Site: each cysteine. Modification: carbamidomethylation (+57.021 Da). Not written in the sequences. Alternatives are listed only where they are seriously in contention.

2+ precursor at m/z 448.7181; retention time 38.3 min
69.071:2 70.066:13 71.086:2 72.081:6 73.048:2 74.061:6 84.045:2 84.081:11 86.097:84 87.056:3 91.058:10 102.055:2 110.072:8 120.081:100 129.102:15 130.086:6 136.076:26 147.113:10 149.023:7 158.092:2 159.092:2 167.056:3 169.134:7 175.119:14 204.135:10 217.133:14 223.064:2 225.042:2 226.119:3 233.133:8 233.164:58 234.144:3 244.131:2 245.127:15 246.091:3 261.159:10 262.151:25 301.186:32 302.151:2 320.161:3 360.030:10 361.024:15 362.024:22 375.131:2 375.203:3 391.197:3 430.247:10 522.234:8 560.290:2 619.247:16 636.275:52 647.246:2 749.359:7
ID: FINMESR - near certain, 99%
Mods: none; Elemental formula: C38H61N11O12S; Theoretical neutral mass: 895.4222 Da; Share of listed intensity explained: 60%; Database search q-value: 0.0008; From protein: Fibrinogen C-terminal domain-containing protein (DPMN_184635, A0A9D4DJI0); Location: 144-150; Observed mass: 895.422 Da
Interpreted peaks:
* 175.119 = y1
* 262.151 = y2
* 391.197 = y3
* 522.234 = y4
* 636.275 = y5
* 749.359 = y6
* 261.159 = b2
* 375.203 = b3
* 158.092 = y1-NH3
* 245.127 = y2-NH3
* 619.247 = y5-NH3
* 233.164 = a2
* 246.091 = NM internal
* 375.131 = NME internal
* 84.045 = immonium E-H2O
* 86.097 = immonium L/I
* 87.056 = immonium N
* 102.055 = immonium E
* 120.081 = immonium F

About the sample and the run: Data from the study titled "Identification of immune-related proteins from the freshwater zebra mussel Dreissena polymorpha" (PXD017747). Biological source: Dreissena polymorpha. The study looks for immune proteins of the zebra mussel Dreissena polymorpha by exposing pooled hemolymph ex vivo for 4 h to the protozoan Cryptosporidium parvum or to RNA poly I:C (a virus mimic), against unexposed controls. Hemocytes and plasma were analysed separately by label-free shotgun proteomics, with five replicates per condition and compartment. Enzyme used for proteolysis: trypsin. Acquisition was done on Q Exactive HF.